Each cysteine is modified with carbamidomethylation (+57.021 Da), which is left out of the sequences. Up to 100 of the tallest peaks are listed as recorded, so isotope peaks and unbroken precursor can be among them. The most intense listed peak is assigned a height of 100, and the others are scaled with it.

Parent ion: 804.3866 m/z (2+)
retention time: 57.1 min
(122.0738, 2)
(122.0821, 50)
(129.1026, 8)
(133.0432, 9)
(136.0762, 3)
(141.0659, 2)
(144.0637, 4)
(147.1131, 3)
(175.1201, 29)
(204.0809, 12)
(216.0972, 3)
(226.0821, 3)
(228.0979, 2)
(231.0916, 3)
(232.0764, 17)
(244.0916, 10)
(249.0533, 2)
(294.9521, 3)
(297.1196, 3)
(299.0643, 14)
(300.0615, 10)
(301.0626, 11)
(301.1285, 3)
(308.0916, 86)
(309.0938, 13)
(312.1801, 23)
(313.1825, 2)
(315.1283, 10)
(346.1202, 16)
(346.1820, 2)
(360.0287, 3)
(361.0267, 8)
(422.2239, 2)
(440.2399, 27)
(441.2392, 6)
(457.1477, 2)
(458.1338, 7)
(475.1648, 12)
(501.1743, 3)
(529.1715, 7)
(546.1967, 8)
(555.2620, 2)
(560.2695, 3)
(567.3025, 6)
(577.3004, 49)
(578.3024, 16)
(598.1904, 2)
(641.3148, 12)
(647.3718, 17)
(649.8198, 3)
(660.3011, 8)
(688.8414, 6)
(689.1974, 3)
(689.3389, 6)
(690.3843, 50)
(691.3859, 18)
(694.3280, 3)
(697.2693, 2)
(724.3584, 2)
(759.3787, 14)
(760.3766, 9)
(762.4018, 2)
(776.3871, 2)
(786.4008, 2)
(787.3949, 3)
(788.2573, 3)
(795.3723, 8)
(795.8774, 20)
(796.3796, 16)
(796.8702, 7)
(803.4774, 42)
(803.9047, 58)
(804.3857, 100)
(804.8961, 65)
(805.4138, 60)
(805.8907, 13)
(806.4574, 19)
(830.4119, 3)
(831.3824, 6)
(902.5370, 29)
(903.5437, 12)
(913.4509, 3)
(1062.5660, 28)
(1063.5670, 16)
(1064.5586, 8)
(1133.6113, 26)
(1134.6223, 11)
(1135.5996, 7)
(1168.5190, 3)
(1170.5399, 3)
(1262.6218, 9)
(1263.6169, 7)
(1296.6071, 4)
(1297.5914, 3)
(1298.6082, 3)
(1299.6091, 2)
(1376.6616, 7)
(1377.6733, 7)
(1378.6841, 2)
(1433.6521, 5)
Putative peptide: CANEACVILHQHR [0.99]
Molecular formula: C65H106N24O20S2
Calculated mass: 1606.7457 Da
Mass error: +8.1 ppm
Share of listed intensity explained: 47%
Species: Ixodes scapularis
Precursor neutral mass: 1606.759 Da
Marked peaks:
| m/z | ion |
|---|---|
| 175.1201 | y1+ |
| 312.1801 | y2+ |
| 440.2399 | y3+ |
| 577.3004 | y4+ |
| 690.3843 | y5+ |
| 902.5370 | y7+ |
| 1062.5660 | y8+ |
| 1133.6113 | y9+ |
| 567.3025 | y9++ |
| 688.8414 | y11++ |
| 724.3584 | y12++ |
| 232.0764 | b2+ |
| 346.1202 | b3+ |
| 475.1648 | b4+ |
| 546.1967 | b5+ |
| 1168.5190 | b10+ |
| 1296.6071 | b11+ |
| 1433.6521 | b12+ |
| 560.2695 | y4-NH3+ |
| 457.1477 | b4-H2O+ |
| 458.1338 | b4-NH3+ |
| 529.1715 | b5-NH3+ |
| 689.1974 | b6-NH3+ |
| 133.0432 | a1+ |
| 204.0809 | a2+ |
| 795.3723 | p-H2O++ |
| 795.8774 | p-NH3++ |
| 804.3857 | p++ |
| 313.1825 | y2+ isotope |
| 441.2392 | y3+ isotope |
| 578.3024 | y4+ isotope |
| 689.3389 | y11++ isotope |
| 691.3859 | y5+ isotope |
| 796.3796 | p-NH3++ isotope |
| 903.5437 | y7+ isotope |
| 1063.5670 | y8+ isotope |
| 1134.6223 | y9+ isotope |

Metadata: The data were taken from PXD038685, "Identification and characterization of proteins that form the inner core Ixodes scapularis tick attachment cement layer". Species listed for the study: Ixodes scapularis and Oryctolagus cuniculus. Recorded for this sample: extract: urea protein extract, trypsin digest. Proteolytic enzyme: trypsin. Tandem mass spectra were obtained on Q Exactive HF.